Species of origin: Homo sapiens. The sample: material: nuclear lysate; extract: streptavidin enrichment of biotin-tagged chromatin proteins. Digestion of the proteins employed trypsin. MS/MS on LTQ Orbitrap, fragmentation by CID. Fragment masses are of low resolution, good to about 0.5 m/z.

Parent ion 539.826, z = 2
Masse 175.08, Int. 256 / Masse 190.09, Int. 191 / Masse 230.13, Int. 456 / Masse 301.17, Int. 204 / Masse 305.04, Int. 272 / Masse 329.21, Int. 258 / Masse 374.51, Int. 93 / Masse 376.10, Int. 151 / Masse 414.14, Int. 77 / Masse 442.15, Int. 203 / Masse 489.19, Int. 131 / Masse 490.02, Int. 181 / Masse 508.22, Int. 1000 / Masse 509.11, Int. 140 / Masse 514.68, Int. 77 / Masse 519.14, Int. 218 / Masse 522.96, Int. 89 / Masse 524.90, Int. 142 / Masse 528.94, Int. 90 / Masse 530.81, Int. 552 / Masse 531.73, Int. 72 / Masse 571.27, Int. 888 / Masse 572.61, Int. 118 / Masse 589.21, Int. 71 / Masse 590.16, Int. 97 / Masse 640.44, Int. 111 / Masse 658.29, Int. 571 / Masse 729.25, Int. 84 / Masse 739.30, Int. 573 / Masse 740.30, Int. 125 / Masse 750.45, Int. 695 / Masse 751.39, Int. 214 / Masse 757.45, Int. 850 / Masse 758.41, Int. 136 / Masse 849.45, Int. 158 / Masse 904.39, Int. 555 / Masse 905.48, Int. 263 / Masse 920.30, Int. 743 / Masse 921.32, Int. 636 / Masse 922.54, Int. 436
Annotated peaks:
175.08	y1 +R
508.22	y4 +SVF
750.45	y6 +LE
376.10	y6++
329.21	b1 +[TMT6plex]-V
442.15	b2 +L
571.27	b3 +E
658.29	b4 +S
757.45	b5 +V
904.39	b6 +F
305.04	y2-NH3
301.17	a1
414.14	a2
530.81	prec-H2O++
509.11	y4 M+1
751.39	y6 M+1
758.41	b5 M+1
905.48	b6 M+1
Call: [TMT6plex]-VLESVFR
How sure: very likely, 95%
PTMs: a TMT 6/10/11-plex tag on the N-terminus
Molecular formula: C47[13C]4H84N11[15N]O13
Explained intensity: 60%
Protein: Polycomb group RING finger protein 6 (PCGF6, Q9BYE7)
Taxon: Homo sapiens